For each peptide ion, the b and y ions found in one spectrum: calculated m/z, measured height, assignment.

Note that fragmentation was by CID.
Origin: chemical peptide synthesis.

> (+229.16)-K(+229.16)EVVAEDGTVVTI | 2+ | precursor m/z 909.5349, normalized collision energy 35
pico 557.847 intens. 40 b6++
pico 587.428 intens. 30 b1
pico 615.361 intens. 290 b7++
pico 643.871 intens. 50 b8++
pico 694.395 intens. 400 b9++
pico 716.471 intens. 30 b2
pico 743.930 intens. 749 b10++
pico 793.464 intens. 999 b11++
pico 815.539 intens. 50 b3
pico 833.425 intens. 10 y8
pico 843.988 intens. 250 b12++
pico 914.608 intens. 20 b4
pico 985.645 intens. 30 b5
pico 1114.687 intens. 40 b6
pico 1229.714 intens. 60 b7
pico 1231.642 intens. 10 y12
pico 1286.736 intens. 10 b8
pico 1387.783 intens. 20 b9
pico 1486.852 intens. 30 b10
pico 1585.920 intens. 10 b11

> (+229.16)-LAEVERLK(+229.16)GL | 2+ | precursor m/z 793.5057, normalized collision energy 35
pico 343.254 intens. 210 b1
pico 408.287 intens. 60 y5++
pico 414.291 intens. 180 b2
pico 464.277 intens. 30 b6++
pico 472.808 intens. 10 y6++
pico 520.819 intens. 10 b7++
pico 522.342 intens. 200 y7++
pico 543.334 intens. 410 b3
pico 546.381 intens. 170 y3
pico 586.864 intens. 60 y8++
pico 622.382 intens. 100 y9++
pico 642.402 intens. 170 b4
pico 659.465 intens. 210 y4
pico 699.448 intens. 729 b8++
pico 727.958 intens. 839 b9++
pico 771.445 intens. 999 b5
pico 815.566 intens. 480 y5
pico 927.546 intens. 200 b6
pico 944.609 intens. 120 y6
pico 1040.630 intens. 90 b7
pico 1043.677 intens. 340 y7
pico 1172.720 intens. 180 y8
pico 1243.757 intens. 410 y9

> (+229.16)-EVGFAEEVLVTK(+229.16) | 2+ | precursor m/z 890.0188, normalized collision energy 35
pico 359.213 intens. 509 b1
pico 376.276 intens. 450 y1
pico 458.281 intens. 450 b2
pico 459.297 intens. 160 y6++
pico 477.323 intens. 999 y2
pico 515.303 intens. 340 b3
pico 559.337 intens. 10 y8++
pico 576.392 intens. 689 y3
pico 632.871 intens. 60 y9++
pico 661.382 intens. 70 y10++
pico 662.371 intens. 659 b4
pico 689.476 intens. 799 y4
pico 710.916 intens. 10 y11++
pico 733.408 intens. 549 b5
pico 788.544 intens. 569 y5
pico 862.451 intens. 769 b6
pico 917.587 intens. 490 y6
pico 991.493 intens. 879 b7
pico 1046.630 intens. 420 y7
pico 1090.562 intens. 799 b8
pico 1117.667 intens. 500 y8
pico 1203.646 intens. 779 b9
pico 1264.735 intens. 170 y9
pico 1302.714 intens. 500 b10
pico 1321.756 intens. 589 y10
pico 1403.762 intens. 120 b11
pico 1420.825 intens. 360 y11

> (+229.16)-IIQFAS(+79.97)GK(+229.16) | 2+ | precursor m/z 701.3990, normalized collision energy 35
pico 343.254 intens. 709 b1
pico 376.276 intens. 490 y1
pico 433.297 intens. 999 y2
pico 456.338 intens. 430 b2
pico 473.733 intens. 60 y6++
pico 530.276 intens. 110 y7++
pico 584.397 intens. 460 b3
pico 600.296 intens. 230 y3
pico 671.333 intens. 250 y4
pico 731.465 intens. 210 b4
pico 802.502 intens. 250 b5
pico 818.401 intens. 100 y5
pico 946.460 intens. 50 y6
pico 1026.522 intens. 60 b7
pico 1059.544 intens. 250 y7

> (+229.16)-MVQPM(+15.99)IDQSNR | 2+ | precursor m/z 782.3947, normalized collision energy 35
pico 361.211 intens. 230 b1
pico 376.194 intens. 50 y3
pico 460.279 intens. 300 b2
pico 488.729 intens. 30 y8++
pico 504.252 intens. 999 y4
pico 588.338 intens. 749 b3
pico 602.293 intens. 50 y10++
pico 619.279 intens. 50 y5
pico 685.390 intens. 20 b4
pico 732.363 intens. 60 y6
pico 832.426 intens. 40 b5
pico 879.399 intens. 10 y7
pico 945.510 intens. 60 b6
pico 976.452 intens. 370 y8
pico 1060.537 intens. 629 b7
pico 1104.510 intens. 110 y9
pico 1188.595 intens. 40 b8
pico 1203.579 intens. 150 y10
pico 1275.627 intens. 20 b9
pico 1389.670 intens. 40 b10

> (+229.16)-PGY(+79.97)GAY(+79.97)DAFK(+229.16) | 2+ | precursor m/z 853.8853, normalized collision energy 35
pico 376.276 intens. 480 y1
pico 384.244 intens. 90 b2
pico 476.723 intens. 20 y5++
pico 512.241 intens. 10 y6++
pico 523.344 intens. 190 y2
pico 540.752 intens. 10 y7++
pico 594.381 intens. 999 y3
pico 627.274 intens. 260 b3
pico 662.267 intens. 40 y8++
pico 684.296 intens. 120 b4
pico 690.777 intens. 40 y9++
pico 709.408 intens. 110 y4
pico 755.333 intens. 240 b5
pico 952.438 intens. 50 y5
pico 998.362 intens. 60 b6
pico 1023.475 intens. 60 y6
pico 1080.496 intens. 270 y7
pico 1113.389 intens. 919 b7
pico 1184.426 intens. 190 b8
pico 1323.526 intens. 50 y8
pico 1331.495 intens. 290 b9
pico 1380.548 intens. 100 y9

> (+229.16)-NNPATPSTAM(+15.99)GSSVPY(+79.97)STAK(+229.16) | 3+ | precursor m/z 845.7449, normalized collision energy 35
pico 376.276 intens. 50 y1
pico 447.313 intens. 40 y2
pico 458.256 intens. 30 b2
pico 488.241 intens. 999 y6++
pico 537.775 intens. 160 y7++
pico 548.361 intens. 30 y3
pico 581.291 intens. 20 y8++
pico 626.346 intens. 80 b4
pico 635.393 intens. 80 y4
pico 653.318 intens. 20 y10++
pico 726.836 intens. 30 y11++
pico 727.394 intens. 569 b5
pico 812.878 intens. 110 y13++
pico 824.446 intens. 180 b6
pico 878.422 intens. 30 y5
pico 904.921 intens. 140 y15++
pico 911.478 intens. 20 b7
pico 955.444 intens. 20 y16++
pico 975.475 intens. 889 y6
pico 1012.526 intens. 20 b8
pico 1074.543 intens. 50 y7
pico 1083.563 intens. 40 b9
pico 1161.575 intens. 20 y8
pico 1230.599 intens. 20 b10
pico 1287.620 intens. 20 b11
pico 1374.652 intens. 10 b12
pico 1461.684 intens. 40 b13
pico 1560.753 intens. 180 b14

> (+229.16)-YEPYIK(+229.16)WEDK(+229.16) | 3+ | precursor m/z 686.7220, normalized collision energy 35
pico 376.276 intens. 789 y1
pico 393.234 intens. 160 b1
pico 491.303 intens. 190 y2
pico 522.276 intens. 719 b2
pico 582.345 intens. 210 y5++
pico 619.329 intens. 30 b3
pico 620.345 intens. 160 y3
pico 626.871 intens. 500 b6++
pico 638.887 intens. 140 y6++
pico 720.419 intens. 190 y7++
pico 768.945 intens. 999 y8++
pico 782.392 intens. 100 b4
pico 784.432 intens. 190 b8++
pico 806.425 intens. 290 y4
pico 833.466 intens. 360 y9++
pico 841.945 intens. 899 b9++
pico 895.476 intens. 90 b5
pico 1163.682 intens. 50 y5

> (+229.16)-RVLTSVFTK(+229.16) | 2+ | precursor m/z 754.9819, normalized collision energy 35
pico 376.276 intens. 579 y1
pico 386.271 intens. 549 b1
pico 393.755 intens. 10 b5++
pico 443.290 intens. 60 b6++
pico 456.274 intens. 10 y6++
pico 477.323 intens. 539 y2
pico 485.340 intens. 120 b2
pico 512.816 intens. 10 y7++
pico 516.824 intens. 40 b7++
pico 562.350 intens. 10 y8++
pico 567.348 intens. 40 b8++
pico 598.424 intens. 120 b3
pico 624.392 intens. 769 y3
pico 699.471 intens. 80 b4
pico 723.460 intens. 679 y4
pico 786.503 intens. 110 b5
pico 810.492 intens. 390 y5
pico 885.572 intens. 330 b6
pico 911.540 intens. 440 y6
pico 1024.624 intens. 569 y7
pico 1032.640 intens. 350 b7
pico 1123.692 intens. 999 y8
pico 1133.688 intens. 290 b8

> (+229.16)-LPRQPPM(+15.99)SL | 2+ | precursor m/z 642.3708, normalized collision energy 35
pico 219.134 intens. 20 y2
pico 343.254 intens. 659 b1
pico 362.737 intens. 60 b4++
pico 366.169 intens. 10 y3
pico 411.263 intens. 50 b5++
pico 440.307 intens. 10 b2
pico 459.790 intens. 60 b6++
pico 463.222 intens. 60 y4
pico 471.247 intens. 30 y8++
pico 533.307 intens. 200 b7++
pico 560.275 intens. 509 y5
pico 576.823 intens. 190 b8++
pico 596.408 intens. 230 b3
pico 688.333 intens. 20 y6
pico 724.467 intens. 380 b4
pico 821.519 intens. 20 b5
pico 844.435 intens. 20 y7
pico 941.487 intens. 999 y8
pico 1065.608 intens. 50 b7